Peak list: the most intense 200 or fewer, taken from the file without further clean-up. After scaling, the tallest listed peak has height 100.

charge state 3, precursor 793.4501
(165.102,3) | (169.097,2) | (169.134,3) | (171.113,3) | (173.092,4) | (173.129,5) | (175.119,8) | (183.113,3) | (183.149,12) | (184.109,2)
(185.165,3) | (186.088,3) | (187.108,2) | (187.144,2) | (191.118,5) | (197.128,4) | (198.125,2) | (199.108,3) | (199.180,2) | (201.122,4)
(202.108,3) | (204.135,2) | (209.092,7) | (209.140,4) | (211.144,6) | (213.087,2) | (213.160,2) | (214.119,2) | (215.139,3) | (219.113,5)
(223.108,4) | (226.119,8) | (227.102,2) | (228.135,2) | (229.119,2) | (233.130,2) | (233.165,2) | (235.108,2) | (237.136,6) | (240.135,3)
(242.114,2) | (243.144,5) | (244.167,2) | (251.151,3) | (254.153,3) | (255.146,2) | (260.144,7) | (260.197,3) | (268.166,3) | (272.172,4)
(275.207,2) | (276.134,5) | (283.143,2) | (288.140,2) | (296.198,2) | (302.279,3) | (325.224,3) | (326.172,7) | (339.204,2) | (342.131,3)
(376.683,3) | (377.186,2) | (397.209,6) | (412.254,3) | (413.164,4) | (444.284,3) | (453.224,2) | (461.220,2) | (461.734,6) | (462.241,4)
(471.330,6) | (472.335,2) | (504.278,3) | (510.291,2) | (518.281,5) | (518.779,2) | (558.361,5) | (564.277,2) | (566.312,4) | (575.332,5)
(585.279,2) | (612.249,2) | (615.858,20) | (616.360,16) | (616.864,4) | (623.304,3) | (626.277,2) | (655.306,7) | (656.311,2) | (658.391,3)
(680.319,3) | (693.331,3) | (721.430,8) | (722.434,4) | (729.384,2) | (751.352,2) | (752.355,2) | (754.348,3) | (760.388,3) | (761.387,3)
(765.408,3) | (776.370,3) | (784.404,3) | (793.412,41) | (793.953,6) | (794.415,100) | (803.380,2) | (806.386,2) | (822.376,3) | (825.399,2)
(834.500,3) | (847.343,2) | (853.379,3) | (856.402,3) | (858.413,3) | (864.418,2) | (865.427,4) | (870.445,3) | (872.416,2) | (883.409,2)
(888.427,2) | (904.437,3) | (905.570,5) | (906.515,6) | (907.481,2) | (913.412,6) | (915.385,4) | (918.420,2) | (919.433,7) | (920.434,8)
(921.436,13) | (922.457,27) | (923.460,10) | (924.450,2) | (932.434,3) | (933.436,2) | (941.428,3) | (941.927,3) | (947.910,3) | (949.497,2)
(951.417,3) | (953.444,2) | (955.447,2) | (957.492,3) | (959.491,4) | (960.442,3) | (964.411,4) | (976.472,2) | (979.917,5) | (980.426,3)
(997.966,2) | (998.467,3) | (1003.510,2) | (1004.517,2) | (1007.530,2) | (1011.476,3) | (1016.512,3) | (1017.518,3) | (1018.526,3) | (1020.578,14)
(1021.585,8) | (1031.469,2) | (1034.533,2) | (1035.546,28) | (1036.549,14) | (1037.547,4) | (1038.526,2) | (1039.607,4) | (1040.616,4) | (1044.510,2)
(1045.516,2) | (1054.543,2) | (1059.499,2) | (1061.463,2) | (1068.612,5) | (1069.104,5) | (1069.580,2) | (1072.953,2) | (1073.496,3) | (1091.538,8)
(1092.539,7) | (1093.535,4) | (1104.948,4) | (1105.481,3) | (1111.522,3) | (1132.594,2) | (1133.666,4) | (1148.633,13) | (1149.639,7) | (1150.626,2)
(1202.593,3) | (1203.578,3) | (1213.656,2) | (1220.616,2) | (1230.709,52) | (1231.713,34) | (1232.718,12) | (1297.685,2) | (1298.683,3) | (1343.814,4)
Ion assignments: int. AP = 169.097, int. PV-28 = 169.134, int. IG = 171.113, int. PI-28 = 183.149, int. PV = 197.128, int. PE-28 = 199.108, int. ID-28 = 201.122, int. PE-18 = 209.092, int. PI = 211.144, b2-17 = 226.119, int. PE = 227.102, int. ID = 229.119, b2 = 243.144, int. PIG = 268.166, y2 = 275.207, int. PVK = 325.224, int. PID = 326.172, int. APIG = 339.204, int. PED = 342.131, b7(2+) = 376.683, b7(2+) 13C = 377.186, int. DAPI = 397.209, int. SPVK = 412.254, b9-17(2+) = 453.224, b9(2+) = 461.734, b9(2+) 13C = 462.241, y4 = 471.330, y4 13C = 472.335, int. PIDAI = 510.291, b10(2+) = 518.281, b10(2+) 13C = 518.779, y5 = 558.361, b11-17(2+) = 566.312, y11(2+) = 615.858, y11(2+) 13C = 616.360, y11(2+) 13C2 = 616.864, int. PEDAPI = 623.304, b6 = 655.306, b6 13C = 656.311, y6 = 721.430, y6 13C = 722.434, y7 = 834.500, b8 = 865.427, b9-18 = 904.437, b9 = 922.457, b9 13C = 923.460, b10-18 = 1017.518, b10-17 = 1018.526, y9 = 1020.578, y9 13C = 1021.585, b10 = 1035.546, b10 13C = 1036.549, b10 13C2 = 1037.547, y20(2+) = 1068.612, y20(2+) 13C = 1069.104, y10 = 1133.666, b11 = 1148.633, b11 13C = 1149.639, y11 = 1230.709, y11 13C = 1231.713, y11 13C2 = 1232.718, y12 = 1343.814
Proposed sequence: NKPEDAPIGLIPIDAIYSPVKK
Certainty: 99%
Elemental formula: C110H180N26O32
Precursor mass error: +1.2 ppm
Backbone bonds with an ion: 14 of 21
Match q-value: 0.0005

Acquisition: Digestion protease: trypsin. Measured on Q Exactive HF-X (HCD).